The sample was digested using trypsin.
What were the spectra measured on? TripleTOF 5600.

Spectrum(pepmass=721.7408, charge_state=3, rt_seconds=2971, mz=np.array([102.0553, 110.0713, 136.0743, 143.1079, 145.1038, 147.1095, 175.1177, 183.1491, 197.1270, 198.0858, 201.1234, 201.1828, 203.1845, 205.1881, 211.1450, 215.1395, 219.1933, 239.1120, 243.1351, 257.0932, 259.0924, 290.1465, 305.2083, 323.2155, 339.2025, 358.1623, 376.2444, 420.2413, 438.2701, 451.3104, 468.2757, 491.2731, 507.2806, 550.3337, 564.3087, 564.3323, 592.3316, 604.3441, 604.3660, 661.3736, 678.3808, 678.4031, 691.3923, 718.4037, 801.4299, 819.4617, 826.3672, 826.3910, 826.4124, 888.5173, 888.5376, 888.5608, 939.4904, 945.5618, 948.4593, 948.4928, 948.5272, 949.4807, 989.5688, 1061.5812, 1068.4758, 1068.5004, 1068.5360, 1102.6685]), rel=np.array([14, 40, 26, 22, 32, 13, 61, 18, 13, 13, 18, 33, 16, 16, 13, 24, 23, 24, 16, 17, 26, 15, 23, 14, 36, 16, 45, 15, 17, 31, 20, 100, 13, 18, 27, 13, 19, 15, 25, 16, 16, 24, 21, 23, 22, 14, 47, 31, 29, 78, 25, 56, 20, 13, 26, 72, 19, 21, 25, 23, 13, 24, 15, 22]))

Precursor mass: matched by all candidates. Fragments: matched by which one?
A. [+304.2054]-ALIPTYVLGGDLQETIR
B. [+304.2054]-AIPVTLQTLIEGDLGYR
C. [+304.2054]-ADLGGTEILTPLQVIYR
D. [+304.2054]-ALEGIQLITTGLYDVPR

[+304.2054]-ADLGGTEILTPLQVIYR, listed as C.

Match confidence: confident, 99%
Peak identities: 175.1177 is y1; 550.3337 is y4; 678.4031 is y5; 888.5376 is y7; 989.5688 is y8; 1102.6685 is y9; 376.2444 is b1; 491.2731 is b2; 604.3660 is b3; 661.3736 is b4; 718.4037 is b5; 819.4617 is b6; 948.4928 is b7; 1061.5812 is b8; 801.4299 is b6-H2O; 339.2025 is int. PLQ; 438.2701 is int. PLQV; 102.0553 is imm(E); 136.0743 is imm(Y)